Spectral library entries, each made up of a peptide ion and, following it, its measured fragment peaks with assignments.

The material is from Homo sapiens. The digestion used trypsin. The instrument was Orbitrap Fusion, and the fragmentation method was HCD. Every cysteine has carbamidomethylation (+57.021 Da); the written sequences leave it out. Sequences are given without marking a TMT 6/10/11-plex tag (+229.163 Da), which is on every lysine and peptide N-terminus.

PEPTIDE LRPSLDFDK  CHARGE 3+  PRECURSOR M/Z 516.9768
[
120.081(61) (F immonium)
157.097(11)
175.120(11)
226.264(46)
230.169(91) (intact tag)
250.182(14) (b_2²⁺)
319.714(11)
328.225(16)
342.227(15) (b_4²⁺)
343.253(19) (b_1)
376.275(98) (y_1)
384.767(21)
407.279(13)
407.773(11)
420.286(16)
456.279(100) (b_6²⁺)
482.327(58) (b_2-NH3)
491.299(53) (y_2)
506.650(11)
551.330(15)
587.325(66) (b_8²⁺)
596.334(31)
638.369(76) (y_3)
660.379(27)
660.891(11)
666.412(52) (b_4-NH3)
687.402(10)
687.888(15)
688.402(17)
688.895(15)
695.897(29)
696.399(71)
697.274(11)
753.399(43) (y_4)
894.522(33) (b_6-NH3)
911.552(20) (b_6)
1050.565(24) (y_7)
1173.638(13) (b_8)
1234.678(15)
1236.662(11)
]
Estimated confidence: 99%